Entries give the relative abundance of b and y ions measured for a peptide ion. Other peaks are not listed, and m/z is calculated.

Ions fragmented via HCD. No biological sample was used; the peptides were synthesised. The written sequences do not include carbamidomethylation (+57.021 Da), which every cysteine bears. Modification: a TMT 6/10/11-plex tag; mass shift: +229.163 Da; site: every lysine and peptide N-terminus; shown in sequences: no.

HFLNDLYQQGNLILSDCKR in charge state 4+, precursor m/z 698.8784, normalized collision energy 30
175.119: 10.0 (y1)
346.707: 5.0 (y3²⁺)
367.229: 5.0 (b1)
371.216: 9.0 (b4²⁺)
404.221: 2.0 (y4²⁺)
428.729: 100.0 (b5²⁺)
447.737: 3.0 (y5²⁺)
485.271: 21.0 (b6²⁺)
504.279: 12.0 (y6²⁺)
514.298: 8.0 (b2)
560.821: 9.0 (y7²⁺)
566.803: 5.0 (b7²⁺)
617.363: 6.0 (y8²⁺)
627.382: 8.0 (b3)
674.384: 14.0 (y9²⁺)
692.407: 16.0 (y3)
702.895: 58.0 (y10²⁺)
741.424: 9.0 (b4)
766.924: 50.0 (y11²⁺)
809.428: 8.0 (y18³⁺)
830.954: 48.0 (y12²⁺)
856.451: 29.0 (b5)
912.485: 33.0 (y13²⁺)
969.027: 13.0 (y14²⁺)
969.536: 42.0 (b6)
1132.599: 14.0 (b7)

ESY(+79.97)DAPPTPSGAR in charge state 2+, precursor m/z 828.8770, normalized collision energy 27
175.119: 10.0 (y1)
246.156: 2.0 (y2)
303.178: 3.0 (y3)
359.213: 15.0 (b1)
446.245: 2.0 (b2)
487.262: 30.0 (y5)
685.363: 5.0 (y7)
689.274: 2.0 (b3)
782.416: 42.0 (y8)
804.301: 100.0 (b4)
853.453: 95.0 (y9)
875.339: 44.0 (b5)
968.480: 2.0 (y10)
972.391: 4.0 (b6)
1170.492: 10.0 (b8)
1298.541: 7.0 (y12)
1482.635: 3.0 (b12)

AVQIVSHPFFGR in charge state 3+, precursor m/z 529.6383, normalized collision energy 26
175.119: 2.0 (y1)
312.169: 14.0 (y5²⁺)
379.209: 2.0 (y3)
380.698: 11.0 (y6²⁺)
400.276: 3.0 (b2)
424.214: 8.0 (y7²⁺)
482.793: 25.0 (b7²⁺)
526.277: 5.0 (y4)
528.334: 21.0 (b3)
604.853: 2.0 (b9²⁺)
623.330: 100.0 (y5)
641.418: 28.0 (b4)
678.387: 2.0 (b10²⁺)
706.898: 2.0 (b11²⁺)
740.487: 15.0 (b5)
760.389: 9.0 (y6)
827.519: 30.0 (b6)
847.421: 21.0 (y7)
946.489: 4.0 (y8)
964.578: 3.0 (b7)

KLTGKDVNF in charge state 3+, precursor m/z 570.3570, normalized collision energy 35
166.086: 41.7 (y1)
280.129: 25.0 (y2)
294.218: 100.0 (b1²⁺)
350.760: 66.7 (b2²⁺)
401.284: 66.7 (b3²⁺)
429.794: 8.3 (b4²⁺)
608.423: 8.3 (b5²⁺)
665.937: 75.0 (b6²⁺)
715.471: 16.7 (b7²⁺)
772.492: 16.7 (b8²⁺)
908.504: 25.0 (y6)
1009.552: 25.0 (y7)
1122.636: 25.0 (y8)

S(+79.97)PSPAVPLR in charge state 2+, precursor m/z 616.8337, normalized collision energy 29
175.119: 32.0 (y1)
288.203: 1.0 (y2)
385.256: 27.0 (y3)
397.169: 100.0 (b1)
484.324: 4.0 (y4)
555.361: 1.0 (y5)
581.253: 4.0 (b3)
652.414: 30.0 (y6)
739.446: 2.0 (y7)
749.343: 8.0 (b5)
836.499: 95.0 (y8)
848.412: 25.0 (b6)
1058.548: 8.0 (b8)

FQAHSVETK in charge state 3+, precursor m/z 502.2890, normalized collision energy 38
357.200: 44.0 (b4²⁺)
376.276: 30.0 (y1)
377.239: 12.0 (b1)
400.716: 50.0 (b5²⁺)
450.250: 3.0 (b6²⁺)
465.266: 2.0 (y6²⁺)
477.323: 53.0 (y2)
505.297: 62.0 (b2)
514.772: 4.0 (b7²⁺)
576.334: 100.0 (b3)
606.366: 65.0 (y3)
705.434: 30.0 (y4)
713.393: 7.0 (b4)
792.466: 35.0 (y5)
800.425: 3.0 (b5)
929.525: 2.0 (y6)

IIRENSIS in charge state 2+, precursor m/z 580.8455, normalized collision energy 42
106.050: 10.0 (y1)
219.134: 14.0 (y2)
343.254: 76.0 (b1)
371.245: 21.0 (b4²⁺)
428.266: 37.0 (b5²⁺)
456.338: 79.0 (b2)
471.782: 100.0 (b6²⁺)
528.324: 14.0 (b7²⁺)
612.439: 7.0 (b3)
705.353: 10.0 (y6)
741.482: 6.0 (b4)
818.437: 31.0 (y7)
855.525: 8.0 (b5)
942.557: 19.0 (b6)

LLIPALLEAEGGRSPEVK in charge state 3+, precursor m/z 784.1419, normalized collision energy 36
343.254: 34.0 (b1)
351.223: 2.0 (y4²⁺)
376.276: 15.0 (y1)
394.739: 1.0 (y5²⁺)
456.338: 59.0 (b2)
475.344: 10.0 (y2)
529.811: 22.0 (y8²⁺)
569.422: 61.0 (b3)
594.333: 1.0 (y9²⁺)
604.387: 2.0 (y3)
629.851: 20.0 (y10²⁺)
694.373: 3.0 (y11²⁺)
701.440: 16.0 (y4)
737.512: 11.0 (b5)
750.915: 4.0 (y12²⁺)
781.977: 8.0 (b13²⁺)
788.472: 12.0 (y5)
807.457: 3.0 (y13²⁺)
825.493: 3.0 (b14²⁺)
842.975: 3.0 (y14²⁺)
850.596: 13.0 (b6)
891.502: 100.0 (y15²⁺)
938.541: 7.0 (b16²⁺)
948.044: 21.0 (y16²⁺)
963.680: 4.0 (b7)
988.075: 3.0 (b17²⁺)
1004.586: 21.0 (y17²⁺)
1058.616: 4.0 (y8)
1092.723: 5.0 (b8)
1163.760: 1.0 (b9)
1187.658: 2.0 (y9)
1258.695: 3.0 (y10)
1292.803: 3.0 (b10)
1387.738: 4.0 (y11)
1500.822: 2.0 (y12)
1781.996: 8.0 (y15)

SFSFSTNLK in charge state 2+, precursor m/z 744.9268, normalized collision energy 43
317.202: 97.0 (b1)
376.276: 100.0 (y1)
464.271: 57.0 (b2)
489.360: 37.0 (y2)
551.303: 79.0 (b3)
603.403: 31.0 (y3)
698.371: 39.0 (b4)
704.450: 21.0 (y4)
785.403: 35.0 (b5)
791.482: 26.0 (y5)
886.451: 15.0 (b6)
938.551: 11.0 (y6)
1000.494: 31.0 (b7)
1025.583: 12.0 (y7)
1113.578: 9.0 (b8)
1172.651: 8.0 (y8)

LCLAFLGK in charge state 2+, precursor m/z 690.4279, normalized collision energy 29
343.254: 100.0 (b1)
376.276: 21.0 (y1)
433.297: 32.0 (y2)
503.285: 28.0 (b2)
546.381: 24.0 (y3)
616.369: 81.0 (b3)
687.406: 39.0 (b4)
693.450: 43.0 (y4)
764.487: 97.0 (y5)
834.474: 28.0 (b5)
877.571: 41.0 (y6)
947.559: 79.0 (b6)
1037.602: 74.0 (y7)

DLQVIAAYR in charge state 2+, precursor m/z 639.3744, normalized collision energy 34
175.119: 100.0 (y1)
338.182: 9.0 (y2)
345.197: 89.0 (b1)
409.219: 8.0 (y3)
458.281: 23.0 (b2)
480.257: 16.0 (y4)
586.340: 57.0 (b3)
593.341: 21.0 (y5)
685.408: 76.0 (b4)
692.409: 17.0 (y6)
798.492: 34.0 (b5)
820.468: 21.0 (y7)
869.529: 38.0 (b6)
933.552: 42.0 (y8)
940.567: 38.0 (b7)
1103.630: 8.0 (b8)

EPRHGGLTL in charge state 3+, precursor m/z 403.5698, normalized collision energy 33
132.102: 35.0 (y1)
233.150: 17.0 (y2)
306.687: 3.0 (b3²⁺)
359.213: 25.0 (b1)
375.216: 3.0 (b4²⁺)
403.727: 5.0 (b5²⁺)
432.238: 100.0 (b6²⁺)
488.780: 71.0 (b7²⁺)
539.304: 24.0 (b8²⁺)
612.367: 3.0 (b3)
863.469: 2.0 (b6)

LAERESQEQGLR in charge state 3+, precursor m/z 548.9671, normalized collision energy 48
175.119: 100.0 (y1)
288.203: 7.0 (y2)
343.254: 46.0 (b1)
345.224: 23.0 (y3)
350.221: 12.0 (b4²⁺)
414.291: 55.0 (b2)
414.742: 5.0 (b5²⁺)
458.258: 9.0 (b6²⁺)
473.283: 33.0 (y4)
522.288: 21.0 (b7²⁺)
543.334: 35.0 (b3)
551.784: 4.0 (y9²⁺)
586.809: 22.0 (b8²⁺)
602.326: 18.0 (y5)
650.838: 10.0 (b9²⁺)
651.823: 7.0 (y11²⁺)
679.349: 8.0 (b10²⁺)
730.384: 11.0 (y6)
735.891: 3.0 (b11²⁺)
817.416: 21.0 (y7)
915.510: 2.0 (b6)
946.459: 14.0 (y8)
1172.611: 4.0 (b8)

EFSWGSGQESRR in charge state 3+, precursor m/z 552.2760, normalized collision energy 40
166.114: 3.0 (y2²⁺)
175.119: 69.0 (y1)
209.630: 26.0 (y3²⁺)
274.151: 4.0 (y4²⁺)
331.220: 20.0 (y2)
338.180: 3.0 (y5²⁺)
359.213: 57.0 (b1)
366.691: 9.0 (y6²⁺)
410.207: 8.0 (y7²⁺)
418.252: 9.0 (y3)
438.718: 8.0 (y8²⁺)
506.281: 59.0 (b2)
531.757: 10.0 (y9²⁺)
547.295: 5.0 (y4)
593.313: 100.0 (b3)
648.808: 24.0 (y11²⁺)
675.353: 3.0 (y5)
732.375: 6.0 (y6)
740.855: 12.0 (b11²⁺)
779.393: 16.0 (b4)
819.407: 6.0 (y7)
836.414: 26.0 (b5)
876.428: 9.0 (y8)
923.446: 7.0 (b6)
980.468: 7.0 (b7)
1062.508: 3.0 (y9)
1108.526: 5.0 (b8)
1149.540: 2.0 (y10)
1237.569: 4.0 (b9)
1296.608: 1.0 (y11)
1324.601: 3.0 (b10)